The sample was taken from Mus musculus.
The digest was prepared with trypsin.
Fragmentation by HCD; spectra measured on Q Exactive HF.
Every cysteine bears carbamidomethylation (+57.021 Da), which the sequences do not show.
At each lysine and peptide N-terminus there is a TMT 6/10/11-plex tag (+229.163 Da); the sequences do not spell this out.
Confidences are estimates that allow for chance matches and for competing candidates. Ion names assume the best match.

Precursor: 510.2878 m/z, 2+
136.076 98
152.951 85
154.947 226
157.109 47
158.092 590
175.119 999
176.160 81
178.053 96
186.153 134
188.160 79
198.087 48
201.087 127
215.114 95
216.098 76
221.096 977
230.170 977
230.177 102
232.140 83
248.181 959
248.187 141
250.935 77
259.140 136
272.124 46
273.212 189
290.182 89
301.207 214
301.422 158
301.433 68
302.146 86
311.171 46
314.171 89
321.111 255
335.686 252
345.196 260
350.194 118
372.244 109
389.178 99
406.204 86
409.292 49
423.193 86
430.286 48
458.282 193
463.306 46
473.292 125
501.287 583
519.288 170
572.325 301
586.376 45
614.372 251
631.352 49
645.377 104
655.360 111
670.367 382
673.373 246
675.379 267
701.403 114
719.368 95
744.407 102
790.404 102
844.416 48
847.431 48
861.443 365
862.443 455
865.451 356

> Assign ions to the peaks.
175.119 -> y(1) +R, 232.140 -> y(2) +G, 406.204 -> y(4) +SS, 519.288 -> y(5) +L, 719.368 -> y(7) +AE, 301.207 -> b(1) +A, 372.244 -> b(2) +A, 501.287 -> b(3) +E, 614.372 -> b(4) +L, 701.403 -> b(5) +S, 157.109 -> y(1)-H2O, 158.092 -> y(1)-NH3, 215.114 -> y(2)-NH3, 302.146 -> y(3)-NH3, 389.178 -> y(4)-NH3, 273.212 -> a(1), 473.292 -> a(3), 586.376 -> a(4), 314.171 -> int. AEL, 230.170 -> cleaved tag

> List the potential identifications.
AAELSSGR [0.99]

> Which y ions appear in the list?
y1, y2, y4, y5 and y7.